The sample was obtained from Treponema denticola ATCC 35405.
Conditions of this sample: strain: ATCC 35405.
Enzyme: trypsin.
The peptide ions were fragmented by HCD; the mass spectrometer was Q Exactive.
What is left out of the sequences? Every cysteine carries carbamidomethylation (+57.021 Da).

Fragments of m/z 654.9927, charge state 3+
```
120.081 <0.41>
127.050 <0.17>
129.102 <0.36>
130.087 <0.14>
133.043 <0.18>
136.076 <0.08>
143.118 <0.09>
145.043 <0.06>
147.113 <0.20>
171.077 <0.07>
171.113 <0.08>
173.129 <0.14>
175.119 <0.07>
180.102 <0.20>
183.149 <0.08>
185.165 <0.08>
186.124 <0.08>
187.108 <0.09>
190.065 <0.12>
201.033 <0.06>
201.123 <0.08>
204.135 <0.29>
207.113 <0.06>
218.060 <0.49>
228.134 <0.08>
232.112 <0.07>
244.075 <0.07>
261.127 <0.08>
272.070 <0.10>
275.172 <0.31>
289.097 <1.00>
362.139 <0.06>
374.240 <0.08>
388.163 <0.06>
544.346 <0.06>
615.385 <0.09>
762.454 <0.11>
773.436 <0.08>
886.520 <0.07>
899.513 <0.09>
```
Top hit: CGAVLM(ox)VDMAHFAGLVAGK
Conf.: 50%
Could also be: CGAVLMVDM(ox)AHFAGLVAGK [50%]
Localization is not certain.
Organism: Treponema denticola
Fragment annotation (top candidate):
m/z 120.081: immonium F
m/z 129.102: y1-H2O
m/z 130.087: y1-NH3
m/z 133.043: a1
m/z 143.118: AV-CO internal
m/z 147.113: y1
m/z 171.113: AV internal
m/z 186.124: y2-H2O
m/z 187.108: y2-NH3
m/z 190.065: a2
m/z 204.135: y2
m/z 218.060: b2
m/z 228.134: GAV internal
m/z 261.127: LM(ox) internal
m/z 275.172: y3
m/z 289.097: b3
m/z 362.139: M(ox)VD internal
m/z 374.240: y4
m/z 388.163: b4
m/z 544.346: y6
m/z 615.385: y7
m/z 762.454: y8
m/z 899.513: y9